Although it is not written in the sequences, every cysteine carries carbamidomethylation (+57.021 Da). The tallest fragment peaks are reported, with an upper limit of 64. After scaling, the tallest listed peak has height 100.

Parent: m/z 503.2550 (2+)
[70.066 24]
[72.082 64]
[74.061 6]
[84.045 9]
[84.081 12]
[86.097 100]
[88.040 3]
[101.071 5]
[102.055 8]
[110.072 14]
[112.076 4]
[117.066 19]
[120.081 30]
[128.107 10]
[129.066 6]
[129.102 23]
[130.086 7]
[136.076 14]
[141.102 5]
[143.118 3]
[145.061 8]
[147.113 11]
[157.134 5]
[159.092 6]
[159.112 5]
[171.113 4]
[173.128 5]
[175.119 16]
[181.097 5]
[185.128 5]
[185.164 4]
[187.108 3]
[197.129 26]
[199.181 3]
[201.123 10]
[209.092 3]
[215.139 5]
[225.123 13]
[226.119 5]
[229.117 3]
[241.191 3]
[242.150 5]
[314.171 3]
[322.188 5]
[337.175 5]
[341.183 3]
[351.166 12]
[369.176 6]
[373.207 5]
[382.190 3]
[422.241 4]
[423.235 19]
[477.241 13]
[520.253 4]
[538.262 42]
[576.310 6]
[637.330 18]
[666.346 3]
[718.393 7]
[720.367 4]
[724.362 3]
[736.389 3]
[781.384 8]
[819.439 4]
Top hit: (pyro)-QIGSVDTFR
Certainty: 0.99
Calculated monoisotopic mass: 1004.4927 Da
Mass error: +2.7 ppm
Backbone bonds with an ion: 7 of 8
From protein: Sialidase-1 (NEU1, Q99519)
Species: Homo sapiens
Neutral mass: 1004.495 Da
Order not fixed by the main ion series: Q1-I2
Identified fragments: 72.082 V immonium | 74.061 T immonium | 84.045 a1 | 86.097 L/I immonium | 88.040 D immonium | 101.071 Q immonium | 117.066 internal-GS-CO | 120.081 F immonium | 143.118 internal-IG-CO | 145.061 internal-GS | 159.112 internal-SV-CO | 171.113 internal-IG | 175.119 y1 | 187.108 internal-SV | 197.129 a2 | 225.123 b2 | 322.188 y2 | 341.183 a4 | 351.166 b4-H2O | 369.176 b4 | 382.190 y7-H2O^2 | 423.235 y3 | 520.253 y4-H2O | 538.262 y4 | 637.330 y5 | 724.362 y6 | 781.384 y7

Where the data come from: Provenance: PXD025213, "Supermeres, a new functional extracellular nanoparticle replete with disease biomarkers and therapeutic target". Organism(s): Homo sapiens. Enzyme used for proteolysis: trypsin. Which instrument and fragmentation? Q Exactive Plus and HCD.